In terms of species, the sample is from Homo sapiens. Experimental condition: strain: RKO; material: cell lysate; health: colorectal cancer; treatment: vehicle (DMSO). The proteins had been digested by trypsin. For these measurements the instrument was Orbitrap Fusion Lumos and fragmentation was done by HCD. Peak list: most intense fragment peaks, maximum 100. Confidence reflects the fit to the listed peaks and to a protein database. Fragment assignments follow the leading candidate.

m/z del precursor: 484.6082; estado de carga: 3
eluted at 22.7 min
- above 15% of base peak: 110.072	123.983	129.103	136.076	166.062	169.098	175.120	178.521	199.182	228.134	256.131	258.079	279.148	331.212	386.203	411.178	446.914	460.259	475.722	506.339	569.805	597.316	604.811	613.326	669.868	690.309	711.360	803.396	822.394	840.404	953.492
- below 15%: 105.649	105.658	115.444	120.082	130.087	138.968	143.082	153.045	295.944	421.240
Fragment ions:
m/z 110.072: immonium H
m/z 175.120: y(1)
m/z 199.182: a(2)
m/z 331.212: y(3)
m/z 446.914: y(11)+++
m/z 460.259: y(4)
m/z 569.805: y(9)++
m/z 597.316: y(5)
m/z 604.811: y(10)-NH3++
m/z 613.326: y(10)++
m/z 669.868: y(11)++
m/z 711.360: y(6)
m/z 822.394: y(7)-H2O
m/z 840.404: y(7)
m/z 953.492: y(8)
Suggested sequence: IISK(+57.02)IENHEGVR
Confidence: 90%
Alternative assignments: -
Modified residues: carbamidomethylation on K4 | Calculated mass: 1450.7892 Da | Share of listed intensity explained: 52% | Bond coverage: 10 of 11 | Protein: Pyruvate kinase PKM (PKM, P14618) | Location: 267-278 | Measured neutral mass: 1450.803 Da | Order not fixed by the main ion series: G10-V11